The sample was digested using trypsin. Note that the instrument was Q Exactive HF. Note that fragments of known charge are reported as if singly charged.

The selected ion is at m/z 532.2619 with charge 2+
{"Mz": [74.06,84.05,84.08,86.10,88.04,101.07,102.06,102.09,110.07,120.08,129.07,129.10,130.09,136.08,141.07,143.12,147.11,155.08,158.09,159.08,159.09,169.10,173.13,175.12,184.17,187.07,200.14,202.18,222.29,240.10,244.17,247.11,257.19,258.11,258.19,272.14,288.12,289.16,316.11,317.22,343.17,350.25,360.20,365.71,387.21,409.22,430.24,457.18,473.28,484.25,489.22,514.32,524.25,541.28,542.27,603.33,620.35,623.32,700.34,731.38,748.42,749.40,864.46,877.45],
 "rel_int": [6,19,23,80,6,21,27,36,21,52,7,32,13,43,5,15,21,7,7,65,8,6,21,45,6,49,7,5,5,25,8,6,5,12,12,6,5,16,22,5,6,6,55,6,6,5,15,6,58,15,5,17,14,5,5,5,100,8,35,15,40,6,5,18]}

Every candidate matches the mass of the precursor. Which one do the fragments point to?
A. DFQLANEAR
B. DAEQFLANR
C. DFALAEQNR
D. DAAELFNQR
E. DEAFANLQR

B fits best.

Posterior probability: 99%
Peaks accounted for: {"y5": 620.35, "Imm-L/I": 86.10, "a2": 159.08, "y4": 473.28, "y3": 360.20, "Imm-F": 120.08, "b2": 187.07, "y1": 175.12, "y6": 748.42, "Imm-E": 102.06, "EQ-H2O internal": 240.10, "b3": 316.11, "Imm-Q": 101.07, "Imm-E-H2O": 84.05, "y7": 877.45, "y2": 289.16, "y6-NH3": 731.38, "EQ internal": 258.11, "y1-NH3": 158.09, "y3-NH3": 343.17, "a1": 88.04, "y2-NH3": 272.14, "y5-NH3": 603.33, "a3": 288.12}